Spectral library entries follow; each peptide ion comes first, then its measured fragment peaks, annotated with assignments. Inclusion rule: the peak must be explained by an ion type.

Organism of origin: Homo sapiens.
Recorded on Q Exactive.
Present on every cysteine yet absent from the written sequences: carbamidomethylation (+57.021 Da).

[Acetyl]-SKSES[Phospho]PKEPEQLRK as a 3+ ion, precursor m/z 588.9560
-----
* 129.102 -> 1000 y1-H2O
* 130.086 -> 51 y1-NH3
* 147.113 -> 73 y1
* 226.155 -> 64 internal-PK
* 240.134 -> 69 b2-H2O
* 258.144 -> 49 b2
* 327.166 -> 77 b3-H2O
* 345.175 -> 28 b3
* 355.198 -> 77 internal-PKE
* 384.695 -> 98 b7-H3PO4²⁺
* 385.729 -> 312 y6²⁺
* 441.245 -> 88 y7-H2O²⁺
* 449.219 -> 122 b8-H3PO4²⁺
* 474.219 -> 31 b4
* 498.209 -> 80 b8²⁺
* 543.239 -> 107 b5-H3PO4
* 544.357 -> 80 y4
* 545.943 -> 63 y13³⁺
* 556.296 -> 369 parent-H3PO4³⁺
* 562.825 -> 315 y9²⁺
* 582.952 -> 91 parent-H2O³⁺
* 583.295 -> 32 parent-H2O³⁺ iso1
* 597.335 -> 76 y10-H3PO4²⁺
* 640.288 -> 31 b6-H3PO4
* 661.857 -> 51 y11-H3PO4²⁺
* 673.399 -> 53 y5
* 705.372 -> 368 y12-H3PO4²⁺
* 754.361 -> 130 y12²⁺
* 768.391 -> 61 b7-H3PO4
* 769.417 -> 91 y13-H3PO4²⁺
* 769.909 -> 32 y13-H3PO4²⁺ iso1
* 770.451 -> 592 y6
* 866.363 -> 28 b7
* 899.498 -> 203 y7
-----
Posterior probability: 0.99